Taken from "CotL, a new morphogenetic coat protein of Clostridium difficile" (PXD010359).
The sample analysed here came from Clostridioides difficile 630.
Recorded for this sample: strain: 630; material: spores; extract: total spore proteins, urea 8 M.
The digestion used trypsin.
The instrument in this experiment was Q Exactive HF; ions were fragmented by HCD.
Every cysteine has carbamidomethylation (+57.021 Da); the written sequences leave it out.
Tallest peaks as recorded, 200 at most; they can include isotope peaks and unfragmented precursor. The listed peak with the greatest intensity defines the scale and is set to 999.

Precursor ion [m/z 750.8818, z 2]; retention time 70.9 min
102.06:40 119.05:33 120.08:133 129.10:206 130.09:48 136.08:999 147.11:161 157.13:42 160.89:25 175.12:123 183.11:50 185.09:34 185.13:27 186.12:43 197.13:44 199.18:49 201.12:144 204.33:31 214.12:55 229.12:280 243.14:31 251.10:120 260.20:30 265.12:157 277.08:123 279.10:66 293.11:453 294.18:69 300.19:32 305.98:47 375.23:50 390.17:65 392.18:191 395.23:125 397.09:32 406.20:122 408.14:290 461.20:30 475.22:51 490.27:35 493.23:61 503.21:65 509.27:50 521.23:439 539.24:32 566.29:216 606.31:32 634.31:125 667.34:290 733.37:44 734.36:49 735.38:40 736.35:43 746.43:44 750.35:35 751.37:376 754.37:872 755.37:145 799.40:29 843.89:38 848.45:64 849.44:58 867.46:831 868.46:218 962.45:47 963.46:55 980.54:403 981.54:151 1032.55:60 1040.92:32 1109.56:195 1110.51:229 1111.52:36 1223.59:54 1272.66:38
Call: LDYEIISTGNTFK (99%)
PTMs: none; Error: -1.2 ppm; Explained intensity: 75%; Cleavages seen: 11 of 12; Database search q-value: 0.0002; Protein: Bifunctional purine biosynthesis protein PurH (purH, Q18CW0); Location: 25-37; Species: Clostridioides difficile; Precursor neutral mass: 1499.749 Da; Order not fixed by the main ion series: L1-D2
Ions assigned: 102.06 = imm(E), 120.08 = imm(F), 129.10 = y1-H2O, 130.09 = y1-NH3, 136.08 = imm(Y), 147.11 = y1, 201.12 = a2, 229.12 = b2, 243.14 = int EI, 251.10 = int DY-CO, 265.12 = int YE-CO, 279.10 = int DY, 293.11 = int YE, 294.18 = y2, 392.18 = b3, 395.23 = y3, 406.20 = int YEI, 408.14 = int DYE, 493.23 = a4, 503.21 = b4-H2O, 509.27 = y4, 521.23 = b4, 566.29 = y5, 606.31 = a5, 634.31 = b5, 667.34 = y6, 736.35 = y7-H2O, 754.37 = y7, 755.37 = y7 isotope, 849.44 = y8-H2O, 867.46 = y8, 868.46 = y8 isotope, 980.54 = y9, 981.54 = y9 isotope, 1272.66 = y11